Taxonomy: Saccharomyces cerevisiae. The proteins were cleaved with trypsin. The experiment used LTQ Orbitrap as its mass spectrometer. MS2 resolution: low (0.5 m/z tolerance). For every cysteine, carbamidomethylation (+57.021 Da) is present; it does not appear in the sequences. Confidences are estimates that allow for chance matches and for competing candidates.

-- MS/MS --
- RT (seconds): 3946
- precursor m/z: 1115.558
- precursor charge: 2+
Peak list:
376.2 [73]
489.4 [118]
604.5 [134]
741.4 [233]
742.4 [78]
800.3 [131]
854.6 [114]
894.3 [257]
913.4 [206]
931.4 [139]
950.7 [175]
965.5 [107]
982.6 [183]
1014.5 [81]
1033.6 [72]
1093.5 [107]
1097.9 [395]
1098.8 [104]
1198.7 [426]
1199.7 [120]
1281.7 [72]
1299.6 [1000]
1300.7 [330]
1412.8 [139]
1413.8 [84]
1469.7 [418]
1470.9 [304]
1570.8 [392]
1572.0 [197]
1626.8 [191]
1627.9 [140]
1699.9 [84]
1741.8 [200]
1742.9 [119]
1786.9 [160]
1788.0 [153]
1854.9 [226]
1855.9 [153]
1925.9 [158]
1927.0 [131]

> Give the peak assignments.
* 376.2 = y4
* 489.4 = y5 +I
* 604.5 = y6 +D
* 741.4 = y7 +H
* 854.6 = y8 +I
* 982.6 = y9 +Q
* 1198.7 = y11 +SE
* 1299.6 = y12 +T
* 1412.8 = y13 +I
* 1469.7 = y14 +G
* 1570.8 = y15 +T
* 1699.9 = y16 +E
* 1786.9 = y17 +S
* 894.3 = y17 2+
* 950.7 = y18 2+ +I
* 931.4 = b9
* 1626.8 = b15
* 1741.8 = b16 +D
* 1854.9 = b17 +I
* 1925.9 = b18 +A
* 965.5 = y9-NH3
* 1093.5 = y10-H2O
* 1281.7 = y12-H2O
* 800.3 = b8-H2O
* 913.4 = b9-H2O
* 1014.5 = b10-H2O
* 1033.6 = b20-H2O 2+
* 742.4 = y7 M+1
* 1199.7 = y11 M+1
* 1300.7 = y12 M+1
* 1413.8 = y13 M+1
* 1470.9 = y14 M+1
* 1572.0 = y15 M+1
* 1627.9 = b15 M+1
* 1742.9 = b16 M+1
* 1788.0 = y17 M+1
* 1855.9 = b17 M+1
* 1927.0 = b18 M+1

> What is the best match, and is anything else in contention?
GCIISETGITSEQIHDIASAK 0.99